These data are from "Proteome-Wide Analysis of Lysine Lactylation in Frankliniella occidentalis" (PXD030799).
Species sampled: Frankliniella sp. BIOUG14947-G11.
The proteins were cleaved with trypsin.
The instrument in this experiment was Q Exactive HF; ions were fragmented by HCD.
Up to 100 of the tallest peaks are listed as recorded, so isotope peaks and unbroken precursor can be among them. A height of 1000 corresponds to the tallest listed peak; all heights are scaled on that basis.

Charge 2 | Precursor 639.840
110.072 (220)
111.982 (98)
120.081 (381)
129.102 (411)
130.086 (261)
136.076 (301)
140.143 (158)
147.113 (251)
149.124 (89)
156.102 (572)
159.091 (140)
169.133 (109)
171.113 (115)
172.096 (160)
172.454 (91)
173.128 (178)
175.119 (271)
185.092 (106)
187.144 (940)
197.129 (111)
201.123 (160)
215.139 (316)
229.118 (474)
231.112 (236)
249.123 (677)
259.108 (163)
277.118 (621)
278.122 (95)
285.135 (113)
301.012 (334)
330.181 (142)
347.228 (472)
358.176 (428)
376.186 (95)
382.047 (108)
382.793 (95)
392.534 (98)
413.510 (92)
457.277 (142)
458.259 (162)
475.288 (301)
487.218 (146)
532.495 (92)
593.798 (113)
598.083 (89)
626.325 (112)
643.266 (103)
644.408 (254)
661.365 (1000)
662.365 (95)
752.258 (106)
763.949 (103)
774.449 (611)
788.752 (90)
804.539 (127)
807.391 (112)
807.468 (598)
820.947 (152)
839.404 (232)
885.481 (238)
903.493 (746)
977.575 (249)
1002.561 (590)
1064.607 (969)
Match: EFVELWQK(lac)K, 90%
Calculated monoisotopic mass: 1277.6656 Da | Explained intensity: 50% | Bonds covered: 7 of 8 | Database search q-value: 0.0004 | Source protein: NADH dehydrogenase [ubiquinone] 1 beta subcomplex subunit 9 (LOC113213785, A0A6J1T6B0) | Residues: 126-134 | Measured neutral mass: 1277.665 Da | Order taken from the database: E1-F2
Annotation:
imm F	120.081
y1-H2O	129.102
y1-NH3	130.086
y1	147.113
imm W	159.091
internal-VE-CO	201.123
internal-VE	229.118
a2	249.123
b2-H2O	259.108
b2	277.118
b2 13C	278.122
y2	347.228
b3-H2O	358.176
b3	376.186
y3-H2O	457.277
y3-NH3	458.259
y3	475.288
b4-H2O	487.218
y4	661.365
y4 13C	662.365
y5	774.449
y6-H2O	885.481
y6	903.493
y7	1002.561